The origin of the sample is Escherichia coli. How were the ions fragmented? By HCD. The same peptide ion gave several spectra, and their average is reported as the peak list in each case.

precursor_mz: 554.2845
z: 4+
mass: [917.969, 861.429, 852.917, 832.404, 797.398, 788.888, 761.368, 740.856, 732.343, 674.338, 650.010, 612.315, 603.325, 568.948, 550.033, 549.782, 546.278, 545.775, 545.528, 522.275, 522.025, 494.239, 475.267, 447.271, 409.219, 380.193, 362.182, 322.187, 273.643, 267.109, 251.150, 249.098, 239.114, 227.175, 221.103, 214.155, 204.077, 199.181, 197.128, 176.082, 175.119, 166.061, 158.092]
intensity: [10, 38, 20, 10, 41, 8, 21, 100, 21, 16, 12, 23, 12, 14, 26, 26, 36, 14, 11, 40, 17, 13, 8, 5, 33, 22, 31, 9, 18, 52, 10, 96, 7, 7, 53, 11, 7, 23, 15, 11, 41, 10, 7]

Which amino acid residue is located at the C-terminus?
Arginine, i.e. R.

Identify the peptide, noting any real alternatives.
EHLLQLPEREHASQHSFR
P(correct): 0.99

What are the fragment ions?
| m/z | ion |
|---|---|
| 158.092 | y1-17 |
| 175.119 | y1 |
| 199.181 | internal LL-28 |
| 227.175 | internal LL |
| 239.114 | a2 |
| 249.098 | b2-18 |
| 251.150 | internal HL |
| 267.109 | b2 |
| 273.643 | y4(2+) |
| 322.187 | y2 |
| 362.182 | b3-18 |
| 380.193 | b3 |
| 409.219 | y3 |
| 475.267 | b4-18 |
| 494.239 | y12(3+) |
| 522.025 | y17(4+) |
| 522.275 | y17(4+) isotope |
| 546.278 | y4 |
| 549.782 | p-18(4+) |
| 550.033 | p-17(4+) |
| 603.325 | b5-18 |
| 612.315 | y15(3+) |
| 650.010 | y16(3+) |
| 674.338 | y5 |
| 732.343 | y12-17(2+) |
| 740.856 | y12(2+) |
| 761.368 | y6 |
| 788.888 | y13-17(2+) |
| 797.398 | y13(2+) |
| 832.404 | y7 |
| 852.917 | y14-17(2+) |
| 861.429 | y14(2+) |
| 917.969 | y15(2+) |